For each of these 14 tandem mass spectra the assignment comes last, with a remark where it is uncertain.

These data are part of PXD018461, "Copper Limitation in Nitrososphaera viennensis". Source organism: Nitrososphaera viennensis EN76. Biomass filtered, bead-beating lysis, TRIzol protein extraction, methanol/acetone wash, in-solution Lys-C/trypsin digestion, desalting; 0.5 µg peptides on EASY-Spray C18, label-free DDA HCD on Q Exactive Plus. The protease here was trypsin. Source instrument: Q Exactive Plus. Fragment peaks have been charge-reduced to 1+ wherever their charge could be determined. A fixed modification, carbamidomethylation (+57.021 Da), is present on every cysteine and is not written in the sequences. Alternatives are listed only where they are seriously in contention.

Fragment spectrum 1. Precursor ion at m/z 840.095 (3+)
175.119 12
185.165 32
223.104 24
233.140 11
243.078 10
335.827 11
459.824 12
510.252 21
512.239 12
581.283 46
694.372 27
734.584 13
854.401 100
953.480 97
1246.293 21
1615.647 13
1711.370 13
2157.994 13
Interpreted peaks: 175.119 [y(1) +R], 510.252 [y(4) +GFM], 581.283 [y(5) +A], 694.372 [y(6) +L], 854.401 [y(7) +C], 953.480 [y(8) +V], 185.165 [a(2)], 512.239 [PEDGL internal]
Peptide matches:
#1 LVAALEEAGVTPEDGLVCLAGFMR (0.90)

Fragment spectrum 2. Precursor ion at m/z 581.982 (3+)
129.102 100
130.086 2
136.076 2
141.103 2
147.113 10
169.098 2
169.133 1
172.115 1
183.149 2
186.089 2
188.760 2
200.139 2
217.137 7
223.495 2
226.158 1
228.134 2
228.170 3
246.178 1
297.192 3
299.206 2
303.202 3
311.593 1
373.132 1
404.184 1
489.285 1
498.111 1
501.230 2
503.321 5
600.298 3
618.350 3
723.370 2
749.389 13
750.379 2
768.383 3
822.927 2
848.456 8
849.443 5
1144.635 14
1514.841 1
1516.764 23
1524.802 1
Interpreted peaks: 147.113 [y(1) +K], 246.178 [y(2) +V], 303.202 [y(3) +G], 503.321 [y(5) +SL], 618.350 [y(6) +D], 749.389 [y(7) +M], 848.456 [y(8) +V], 1144.635 [y(11) +PAK], 723.370 [y(14) 2+ +GED], 1516.764 [y(15) +A], 822.927 [y(16) 2+ +K], 228.170 [b(2) +VK], 299.206 [b(3) +A], 600.298 [b(6) +GED], 768.383 [b(8) +PA], 129.102 [y(1)-H2O], 130.086 [y(1)-NH3], 141.103 [b(3)-H2O 2+], 750.379 [b(8)-H2O], 169.098 [PA internal], 200.139 [KA internal], 297.192 [PAK internal], 373.132 [AGED internal]
Peptide matches:
#1 VKAGEDPAKVMDSLGVK (0.99)

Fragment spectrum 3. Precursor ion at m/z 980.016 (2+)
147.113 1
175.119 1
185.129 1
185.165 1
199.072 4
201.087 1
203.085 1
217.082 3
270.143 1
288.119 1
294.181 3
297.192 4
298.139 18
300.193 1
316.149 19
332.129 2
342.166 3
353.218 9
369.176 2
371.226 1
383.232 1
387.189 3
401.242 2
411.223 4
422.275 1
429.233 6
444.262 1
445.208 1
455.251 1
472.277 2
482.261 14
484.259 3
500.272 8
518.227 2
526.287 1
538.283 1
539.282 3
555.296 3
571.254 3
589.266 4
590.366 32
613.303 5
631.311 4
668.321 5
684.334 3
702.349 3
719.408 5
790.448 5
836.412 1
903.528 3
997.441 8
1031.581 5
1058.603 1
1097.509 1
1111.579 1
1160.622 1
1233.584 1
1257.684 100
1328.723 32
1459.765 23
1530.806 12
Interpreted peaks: 147.113 [y(1) +K], 294.181 [y(2) +F], 422.275 [y(3) +K], 590.366 [y(5) +PA], 719.408 [y(6) +E], 790.448 [y(7) +A], 903.528 [y(8) +L], 1031.581 [y(10) +GA], 1160.622 [y(11) +E], 1257.684 [y(12) +P], 1328.723 [y(13) +A], 1459.765 [y(14) +M], 1530.806 [y(15) +A], 217.082 [b(2) +ES], 316.149 [b(3) +V], 429.233 [b(4) +I], 500.272 [b(5) +A], 631.311 [b(6) +M], 702.349 [b(7) +A], 199.072 [b(2)-H2O], 298.139 [b(3)-H2O], 411.223 [b(4)-H2O], 482.261 [b(5)-H2O], 613.303 [b(6)-H2O], 684.334 [b(7)-H2O], 401.242 [a(4)], 472.277 [a(5)], 185.129 [IA internal], 201.087 [AE internal], 203.085 [AM internal], 297.192 [PAK internal], 300.193 [SVI internal], 369.176 [AEPA internal], 371.226 [SVIA internal], 444.262 [PAKF internal], 539.282 [PEGALA internal]
Peptide matches:
#1 ESVIAMAPEGALAEPAKFK (0.99)

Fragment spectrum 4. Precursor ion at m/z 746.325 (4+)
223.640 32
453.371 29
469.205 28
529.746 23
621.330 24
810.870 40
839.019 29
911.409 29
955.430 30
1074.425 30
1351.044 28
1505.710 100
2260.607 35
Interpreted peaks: 1505.710 [y(13)], 810.870 [y(14) 2+ +D], 911.409 [y(16) 2+ +SN], 1074.425 [b(9)]
Peptide matches:
#1 NVHQGCSYQSSNDGSICQCPGFRPAR (0.60)

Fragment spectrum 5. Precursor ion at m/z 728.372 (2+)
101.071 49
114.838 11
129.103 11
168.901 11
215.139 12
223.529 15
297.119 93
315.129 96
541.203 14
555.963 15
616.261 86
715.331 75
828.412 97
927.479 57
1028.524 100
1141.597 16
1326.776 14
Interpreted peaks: 616.261 [y(5)], 715.331 [y(6) +V], 828.412 [y(7) +L], 927.479 [y(8) +V], 1028.524 [y(9) +T], 315.129 [b(3) +EGQ], 297.119 [b(3)-H2O], 215.139 [LT internal], 101.071 [immonium Q]
Peptide matches:
#1 EGQLTVLVHCGSR (0.99)

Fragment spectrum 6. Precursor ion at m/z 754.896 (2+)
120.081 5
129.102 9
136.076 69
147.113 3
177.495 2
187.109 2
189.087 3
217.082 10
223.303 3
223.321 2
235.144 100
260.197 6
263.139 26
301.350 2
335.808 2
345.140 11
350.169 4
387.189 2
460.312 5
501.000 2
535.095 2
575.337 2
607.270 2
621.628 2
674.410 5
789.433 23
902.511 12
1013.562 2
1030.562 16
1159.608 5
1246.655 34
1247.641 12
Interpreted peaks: 147.113 [y(1) +K], 260.197 [y(2) +L], 460.312 [y(4) +SI], 575.337 [y(5) +D], 674.410 [y(6) +V], 789.433 [y(7) +D], 902.511 [y(8) +I], 1030.562 [y(9) +Q], 1159.608 [y(10) +E], 1246.655 [y(11) +S], 263.139 [b(2) +YV], 350.169 [b(3) +S], 607.270 [b(5) +EQ], 129.102 [y(1)-H2O], 1013.562 [y(9)-NH3], 235.144 [a(2)], 187.109 [VS internal], 189.087 [SE-CO internal], 217.082 [SE internal], 345.140 [SEQ internal], 136.076 [immonium Y]
Peptide matches:
#1 YVSEQIDVDSILK (0.99)

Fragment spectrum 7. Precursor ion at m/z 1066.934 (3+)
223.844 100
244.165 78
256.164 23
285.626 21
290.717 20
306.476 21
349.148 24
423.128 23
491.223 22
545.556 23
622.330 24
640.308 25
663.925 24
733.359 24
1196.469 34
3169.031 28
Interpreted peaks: 244.165 [y(2) +PK], 491.223 [b(4)-NH3], 733.359 [b(6)-NH3]
Peptide matches:
#1 QHELLELVQLLNNDPEVHGILVQLPLPK (0.60)

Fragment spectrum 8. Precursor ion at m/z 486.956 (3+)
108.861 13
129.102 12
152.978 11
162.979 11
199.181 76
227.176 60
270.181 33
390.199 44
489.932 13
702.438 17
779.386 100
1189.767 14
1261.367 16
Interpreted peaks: 779.386 [y(8)], 390.199 [y(8) 2+], 227.176 [b(2) +LL], 199.181 [a(2)], 270.181 [IVG internal]
Peptide matches:
#1 LLIVGLAPAAHGGNR (0.60)

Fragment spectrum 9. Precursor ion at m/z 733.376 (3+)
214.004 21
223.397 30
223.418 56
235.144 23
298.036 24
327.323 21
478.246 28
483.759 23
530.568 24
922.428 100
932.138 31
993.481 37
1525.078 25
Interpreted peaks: 478.246 [y(4)], 922.428 [y(8)], 993.481 [y(9) +A], 235.144 [a(2)]
Peptide matches:
#1 VYINGIDVFALADSEIATMR (0.60)

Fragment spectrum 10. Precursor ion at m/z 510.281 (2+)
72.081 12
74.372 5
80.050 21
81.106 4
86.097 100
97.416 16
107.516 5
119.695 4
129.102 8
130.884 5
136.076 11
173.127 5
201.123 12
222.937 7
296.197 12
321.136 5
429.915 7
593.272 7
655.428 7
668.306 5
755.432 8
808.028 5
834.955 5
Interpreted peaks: 593.272 [y(5)], 201.123 [b(2) +IS], 296.197 [b(3)-H2O], 173.127 [a(2)], 86.097 [immonium L/I]
Peptide matches:
#1 ISIIAAEM(+15.99)R (0.90)

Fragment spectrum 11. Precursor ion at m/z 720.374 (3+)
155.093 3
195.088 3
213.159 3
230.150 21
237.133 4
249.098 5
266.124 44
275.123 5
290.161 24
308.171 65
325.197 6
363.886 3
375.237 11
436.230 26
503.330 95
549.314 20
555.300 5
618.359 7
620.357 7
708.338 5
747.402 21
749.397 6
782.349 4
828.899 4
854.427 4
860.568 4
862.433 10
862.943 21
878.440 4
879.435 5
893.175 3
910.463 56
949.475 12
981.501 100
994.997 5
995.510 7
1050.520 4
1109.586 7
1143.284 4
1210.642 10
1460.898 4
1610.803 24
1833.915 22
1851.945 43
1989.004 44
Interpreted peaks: 503.330 [y(4)], 618.359 [y(5) +D], 747.402 [y(6) +E], 910.463 [y(7) +Y], 981.501 [y(8) +A], 1109.586 [y(9) +K], 555.300 [y(9) 2+], 1210.642 [y(10) +T], 1610.803 [y(14)], 1851.945 [y(16) +QL], 1989.004 [y(17) +H], 994.997 [y(17) 2+], 308.171 [b(3) +AVH], 436.230 [b(4) +Q], 549.314 [b(5) +L], 620.357 [b(6) +A], 749.397 [b(7) +E], 878.440 [b(8) +E], 949.475 [b(9) +A], 1050.520 [b(10) +T], 828.899 [b(15) 2+], 1833.915 [y(16)-H2O], 290.161 [b(3)-H2O], 230.150 [TK internal], 237.133 [VH internal], 266.124 [HQ internal]
Peptide matches:
#1 AVHQLAEEATKAYEDTRVK (0.99)

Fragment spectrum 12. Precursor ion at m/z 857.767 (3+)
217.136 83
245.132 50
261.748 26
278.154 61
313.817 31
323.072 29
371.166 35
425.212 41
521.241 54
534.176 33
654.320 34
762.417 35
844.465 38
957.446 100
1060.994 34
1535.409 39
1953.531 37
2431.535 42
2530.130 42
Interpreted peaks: 278.154 [y(2) +MK], 521.241 [y(4) +NE], 762.417 [y(6) +LK], 371.166 [b(5)], 844.465 [b(9)]
Peptide matches:
#1 AGGNAVFKVFEGEFLNELKNEMK (0.60)

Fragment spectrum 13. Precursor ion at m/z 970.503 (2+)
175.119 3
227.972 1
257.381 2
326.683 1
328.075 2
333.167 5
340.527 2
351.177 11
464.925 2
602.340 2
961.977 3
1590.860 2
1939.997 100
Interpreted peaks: 175.119 [y(1) +R], 602.340 [y(5)], 351.177 [b(3) +NVH], 333.167 [b(3)-H2O], 961.977 [prec-NH3 2+], 1939.997 [prec]
Peptide matches:
#1 NVHPTVIIEGYDRAAER (0.60)

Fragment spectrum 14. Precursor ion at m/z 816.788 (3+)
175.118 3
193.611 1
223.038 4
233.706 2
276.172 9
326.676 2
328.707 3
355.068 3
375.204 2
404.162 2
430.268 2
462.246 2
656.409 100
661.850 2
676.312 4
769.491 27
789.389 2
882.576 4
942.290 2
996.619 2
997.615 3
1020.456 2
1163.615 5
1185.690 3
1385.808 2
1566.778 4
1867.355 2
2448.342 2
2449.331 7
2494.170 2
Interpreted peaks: 175.118 [y(1) +R], 656.409 [y(6)], 328.707 [y(6) 2+], 769.491 [y(7) +I], 882.576 [y(8) +I], 996.619 [y(9) +N], 276.172 [b(2) +FK], 1163.615 [b(9)], 1566.778 [b(13)], 2448.342 [prec], 404.162 [TGMN internal]
Peptide matches:
#1 FKLYDFHIVTGMNIIPTAVIR (0.90)